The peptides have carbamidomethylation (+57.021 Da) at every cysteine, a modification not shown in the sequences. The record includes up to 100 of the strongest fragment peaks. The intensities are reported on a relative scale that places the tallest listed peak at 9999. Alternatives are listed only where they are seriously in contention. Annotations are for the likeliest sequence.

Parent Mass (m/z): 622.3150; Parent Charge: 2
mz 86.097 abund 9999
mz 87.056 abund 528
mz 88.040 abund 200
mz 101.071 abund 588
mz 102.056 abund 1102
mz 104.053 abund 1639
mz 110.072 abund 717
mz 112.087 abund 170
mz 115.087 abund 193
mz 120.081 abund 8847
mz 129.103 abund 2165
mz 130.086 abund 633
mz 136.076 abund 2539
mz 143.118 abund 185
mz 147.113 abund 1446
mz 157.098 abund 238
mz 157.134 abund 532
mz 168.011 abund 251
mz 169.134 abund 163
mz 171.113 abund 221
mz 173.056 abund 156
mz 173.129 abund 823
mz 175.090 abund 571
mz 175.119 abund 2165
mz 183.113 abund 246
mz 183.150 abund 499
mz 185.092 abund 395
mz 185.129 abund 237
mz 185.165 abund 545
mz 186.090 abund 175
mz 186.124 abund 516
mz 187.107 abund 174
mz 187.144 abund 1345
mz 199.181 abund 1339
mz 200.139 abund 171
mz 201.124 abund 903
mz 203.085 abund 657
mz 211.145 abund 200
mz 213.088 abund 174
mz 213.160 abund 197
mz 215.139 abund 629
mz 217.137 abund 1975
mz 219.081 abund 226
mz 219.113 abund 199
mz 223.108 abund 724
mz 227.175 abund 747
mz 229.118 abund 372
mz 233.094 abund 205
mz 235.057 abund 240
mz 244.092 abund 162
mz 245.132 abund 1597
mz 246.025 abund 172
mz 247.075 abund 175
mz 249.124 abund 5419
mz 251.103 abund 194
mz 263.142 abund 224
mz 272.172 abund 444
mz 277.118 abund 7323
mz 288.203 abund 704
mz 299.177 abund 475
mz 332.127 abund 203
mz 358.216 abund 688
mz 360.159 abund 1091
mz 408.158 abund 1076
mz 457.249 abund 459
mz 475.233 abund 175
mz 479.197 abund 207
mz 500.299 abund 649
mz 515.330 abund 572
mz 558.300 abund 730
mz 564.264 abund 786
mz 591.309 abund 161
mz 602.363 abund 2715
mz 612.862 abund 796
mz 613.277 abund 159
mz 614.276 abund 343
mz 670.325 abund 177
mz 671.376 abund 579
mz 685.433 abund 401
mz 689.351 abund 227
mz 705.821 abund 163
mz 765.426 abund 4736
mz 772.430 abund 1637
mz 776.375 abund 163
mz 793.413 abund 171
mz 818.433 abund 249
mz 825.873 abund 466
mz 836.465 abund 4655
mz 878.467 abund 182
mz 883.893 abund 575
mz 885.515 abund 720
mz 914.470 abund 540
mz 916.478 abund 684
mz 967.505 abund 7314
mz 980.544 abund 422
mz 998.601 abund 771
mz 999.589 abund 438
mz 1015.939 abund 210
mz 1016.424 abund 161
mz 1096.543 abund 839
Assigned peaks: 86.097 = immonium L/I, 87.056 = immonium N, 104.053 = immonium M, 112.087 = immonium R-17, 120.081 = immonium F, 136.076 = immonium Y, 175.090 = int MA-28, 175.119 = y1, 199.181 = int LL-28, 203.085 = int MA, 223.108 = int YS-28, 227.175 = int LL, 233.094 = int YS-18, 249.124 = a2, 251.103 = int YS, 277.118 = b2, 288.203 = y2, 332.127 = int Q(deam)MA, 408.158 = b3, 479.197 = b4, 515.330 = y4, 602.363 = y5, 765.426 = y6, 836.465 = y7, 967.505 = y8, 1096.543 = y9
Ranked matches:
- FQ(deam)MAYSNLLR - 0.99
Molecular formula: C56H86N14O16S; Theoretical neutral mass: 1242.6067 Da; Species: Homo sapiens; Observed mass: 1242.615 Da

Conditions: The sample under study is from Homo sapiens. Conditions of this sample: material: glioblastoma cell line cells. Fragmentation technique: HCD.